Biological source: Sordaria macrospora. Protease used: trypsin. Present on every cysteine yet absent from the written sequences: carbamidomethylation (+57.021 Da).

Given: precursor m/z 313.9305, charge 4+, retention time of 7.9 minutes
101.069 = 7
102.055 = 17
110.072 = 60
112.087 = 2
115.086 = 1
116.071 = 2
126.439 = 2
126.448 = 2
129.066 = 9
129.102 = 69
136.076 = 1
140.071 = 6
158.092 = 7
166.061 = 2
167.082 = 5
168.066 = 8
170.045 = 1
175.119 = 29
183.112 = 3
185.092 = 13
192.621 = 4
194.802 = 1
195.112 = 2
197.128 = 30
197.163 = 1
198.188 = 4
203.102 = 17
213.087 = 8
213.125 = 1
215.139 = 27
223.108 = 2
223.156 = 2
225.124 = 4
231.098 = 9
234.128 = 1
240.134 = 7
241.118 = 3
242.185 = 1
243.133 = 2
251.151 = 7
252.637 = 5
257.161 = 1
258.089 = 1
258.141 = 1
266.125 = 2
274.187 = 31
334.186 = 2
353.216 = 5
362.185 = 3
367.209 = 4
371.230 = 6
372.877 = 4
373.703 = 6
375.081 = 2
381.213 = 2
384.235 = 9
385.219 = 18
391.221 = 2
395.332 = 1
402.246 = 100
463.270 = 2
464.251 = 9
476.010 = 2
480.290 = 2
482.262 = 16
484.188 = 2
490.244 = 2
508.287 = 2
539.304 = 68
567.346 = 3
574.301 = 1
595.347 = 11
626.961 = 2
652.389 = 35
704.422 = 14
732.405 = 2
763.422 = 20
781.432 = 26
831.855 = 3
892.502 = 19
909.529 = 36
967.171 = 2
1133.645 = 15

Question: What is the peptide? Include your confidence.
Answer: TEIKELHQVR (firm)

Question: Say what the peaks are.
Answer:
m/z 175.119: y1
m/z 274.187: y2
m/z 402.246: y3
m/z 539.304: y4
m/z 652.389: y5
m/z 781.432: y6
m/z 391.221: y6^2+
m/z 909.529: y7
m/z 231.098: b2
m/z 158.092: y1-NH3
m/z 257.161: y2-NH3
m/z 384.235: y3-H2O
m/z 385.219: y3-NH3
m/z 763.422: y6-H2O
m/z 892.502: y7-NH3
m/z 1133.645: y9-H2O
m/z 213.087: b2-H2O
m/z 203.102: a2
m/z 215.139: internal EI-CO
m/z 223.156: internal LH-CO
m/z 225.124: internal EI-H2O
m/z 242.185: internal IK
m/z 243.133: internal EI
m/z 251.151: internal LH
m/z 266.125: internal HQ
m/z 353.216: internal EIK-H2O
m/z 371.230: internal EIK
m/z 508.287: internal KELH
m/z 102.055: imm E
m/z 110.072: imm H
m/z 112.087: imm R-NH3

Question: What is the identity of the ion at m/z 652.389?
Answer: For m/z 652.389, the assignment is y5: the last 5 residues (LHQVR), charge 1+.

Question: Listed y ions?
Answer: y1, y2, y3, y4, y5, y6 and y7.

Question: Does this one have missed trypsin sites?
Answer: Missed after K4; count 1.